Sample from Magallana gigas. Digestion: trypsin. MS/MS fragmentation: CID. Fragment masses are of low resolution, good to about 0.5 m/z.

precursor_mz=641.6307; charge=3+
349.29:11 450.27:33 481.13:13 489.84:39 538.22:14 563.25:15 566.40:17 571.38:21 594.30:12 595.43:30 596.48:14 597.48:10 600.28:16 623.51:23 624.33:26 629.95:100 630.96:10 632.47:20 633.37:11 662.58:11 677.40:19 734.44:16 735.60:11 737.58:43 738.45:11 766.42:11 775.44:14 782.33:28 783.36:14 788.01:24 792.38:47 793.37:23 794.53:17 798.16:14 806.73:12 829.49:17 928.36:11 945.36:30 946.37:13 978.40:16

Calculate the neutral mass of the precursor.
With 1.00728 as the proton mass, (m/z − 1.00728) × 3 = 1921.870 Da.

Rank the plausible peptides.
#1 YFNIDEYWDNLTTTK 99%

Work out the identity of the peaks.
792.38 is y7, 737.58 is b11^2, 489.84 is y8^2, 450.27 is y4, 945.36 is b7, 782.33 is b6, 788.01 is b12^2, 793.37 is y7 13C, 571.38 is y9^2, 677.40 is y6, 829.49 is b13-18^2, 566.40 is b8^2, 978.40 is y8, 563.25 is y5, 783.36 is b6 13C, 538.22 is b4, 946.37 is b7 13C, 806.73 is y13^2, 349.29 is y3

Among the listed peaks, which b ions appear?
b4, b6, b7, b8, b11 and b12.

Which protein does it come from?
BPL/LPL catalytic domain-containing protein (A0A8W8IR56), residues 582 to 596; the same sequence is also encoded elsewhere (other genes: 2).

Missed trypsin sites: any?
None.